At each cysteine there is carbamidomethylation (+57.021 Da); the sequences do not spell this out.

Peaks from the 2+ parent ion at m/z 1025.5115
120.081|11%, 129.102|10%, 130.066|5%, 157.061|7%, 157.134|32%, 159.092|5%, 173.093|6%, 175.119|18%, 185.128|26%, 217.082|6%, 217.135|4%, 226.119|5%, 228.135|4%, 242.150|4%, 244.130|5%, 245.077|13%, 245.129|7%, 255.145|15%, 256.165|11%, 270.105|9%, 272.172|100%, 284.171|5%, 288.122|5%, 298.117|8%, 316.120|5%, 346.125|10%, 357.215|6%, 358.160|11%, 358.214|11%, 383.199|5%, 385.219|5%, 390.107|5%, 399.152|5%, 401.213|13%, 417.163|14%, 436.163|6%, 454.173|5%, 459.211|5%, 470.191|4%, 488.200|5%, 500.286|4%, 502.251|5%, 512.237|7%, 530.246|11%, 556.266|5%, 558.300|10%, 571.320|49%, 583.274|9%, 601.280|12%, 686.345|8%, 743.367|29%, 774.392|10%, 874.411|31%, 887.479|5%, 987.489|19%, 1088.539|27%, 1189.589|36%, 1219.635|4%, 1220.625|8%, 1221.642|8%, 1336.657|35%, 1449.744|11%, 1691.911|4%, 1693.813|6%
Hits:
1) AIATDELFTTLMGDAVEPR	99%
Modifications: none
Molecular formula: C89H144N22O31S
Bond coverage: 16 of 18
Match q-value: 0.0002
Specificity: one end was not made by the enzyme
Residues whose order the peaks leave open: A1-I2, D5-E6
Peak labels: immonium F at 120.081, a2 at 157.134, int(AT) at 173.093, y1 at 175.119, b2 at 185.128, int(TD) at 217.082, int(DE) at 245.077, y2-NH3 at 255.145, b3 at 256.165, y2 at 272.172, int(TDE) at 346.125, b4 at 357.215, int(DEL) at 358.160, y3-H2O at 383.199, y3 at 401.213, int(ATDE) at 417.163, int(TDEL) at 459.211, y4 at 500.286, y5 at 571.320, b6-H2O at 583.274, b6 at 601.280, y6 at 686.345, y7 at 743.367, y8 at 874.411, y9 at 987.489, y10 at 1088.539, y11 at 1189.589, y12 at 1336.657, y13 at 1449.744, y15 at 1693.813

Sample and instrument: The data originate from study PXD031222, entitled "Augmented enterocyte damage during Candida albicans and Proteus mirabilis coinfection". The study covers Candida albicans and Proteus mirabilis HI4320. The sample: strain: HI4320; medium: KBM cell culture medium; treatment: none (unconditioned medium); time: 5 h. Protease used: trypsin. Acquisition instrument: Q Exactive HF.